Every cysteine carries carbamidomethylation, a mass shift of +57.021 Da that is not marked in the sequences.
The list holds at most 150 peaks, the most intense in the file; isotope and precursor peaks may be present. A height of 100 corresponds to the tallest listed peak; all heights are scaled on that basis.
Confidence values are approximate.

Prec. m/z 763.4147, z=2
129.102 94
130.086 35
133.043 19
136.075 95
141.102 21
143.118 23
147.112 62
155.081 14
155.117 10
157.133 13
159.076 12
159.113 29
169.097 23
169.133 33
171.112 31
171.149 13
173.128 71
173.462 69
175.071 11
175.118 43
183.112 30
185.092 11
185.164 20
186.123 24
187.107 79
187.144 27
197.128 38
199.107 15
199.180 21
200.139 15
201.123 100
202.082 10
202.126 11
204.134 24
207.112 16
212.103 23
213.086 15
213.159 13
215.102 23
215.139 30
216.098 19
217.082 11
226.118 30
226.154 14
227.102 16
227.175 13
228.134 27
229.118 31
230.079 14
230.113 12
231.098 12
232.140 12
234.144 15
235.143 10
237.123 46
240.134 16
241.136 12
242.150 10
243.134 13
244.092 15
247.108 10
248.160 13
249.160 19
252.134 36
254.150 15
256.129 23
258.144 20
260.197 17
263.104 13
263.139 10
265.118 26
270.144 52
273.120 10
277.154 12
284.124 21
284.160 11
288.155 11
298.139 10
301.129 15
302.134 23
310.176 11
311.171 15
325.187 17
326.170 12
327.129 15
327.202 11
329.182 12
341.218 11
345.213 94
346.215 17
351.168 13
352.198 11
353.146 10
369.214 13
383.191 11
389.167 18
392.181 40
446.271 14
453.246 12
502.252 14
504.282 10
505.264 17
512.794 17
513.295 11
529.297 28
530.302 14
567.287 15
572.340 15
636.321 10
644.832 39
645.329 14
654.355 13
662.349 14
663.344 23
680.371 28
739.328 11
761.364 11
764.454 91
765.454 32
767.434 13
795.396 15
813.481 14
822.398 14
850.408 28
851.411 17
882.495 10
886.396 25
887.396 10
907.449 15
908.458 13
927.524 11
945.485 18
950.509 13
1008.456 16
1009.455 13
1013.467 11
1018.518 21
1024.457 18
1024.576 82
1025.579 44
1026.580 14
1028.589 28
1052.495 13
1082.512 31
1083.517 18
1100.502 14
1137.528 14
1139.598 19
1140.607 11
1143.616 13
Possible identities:
- LSSVDPNLQNIPTK	99%
PTMs: none
Elemental formula: C66H112N18O23
Observed mass: 1524.815 Da
Order not fixed by the main ion series: L1-S2, L8-Q9, N10-I11
Fragment assignments:
y1 +K	147.112
y2 +T	248.160
y3 +P	345.213
y5 +NI	572.340
y7 +LQ	813.481
y8 +N	927.524
y9 +P	1024.576
y9^2+	512.794
y10 +D	1139.598
b2 +LS	201.123
b3 +S	288.155
b5 +VD	502.252
y1-18	129.102
y1-17	130.086
y3-18	327.202
y9-17^2+	504.282
y12-18^2+	654.355
b2-18	183.112
b3-18	270.144
b4-18	369.214
a2	173.128
internal-SVD-18	284.124
internal-SVD	302.134
internal-PNL	325.187
internal-DPN	327.129
internal-SSVD	389.167
internal-PNLQ	453.246
internal-PNLQN	567.287
internal-PNLQNI	680.371
b2 isotope	202.126
y3 isotope	346.215
y9^2+ isotope	513.295
y9 isotope	1025.579
y9 2nd isotope	1026.580
y10 isotope	1140.607

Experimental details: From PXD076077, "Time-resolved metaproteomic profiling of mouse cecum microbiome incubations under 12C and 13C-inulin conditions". Cleavage enzyme: trypsin. Measured on Orbitrap Fusion (HCD).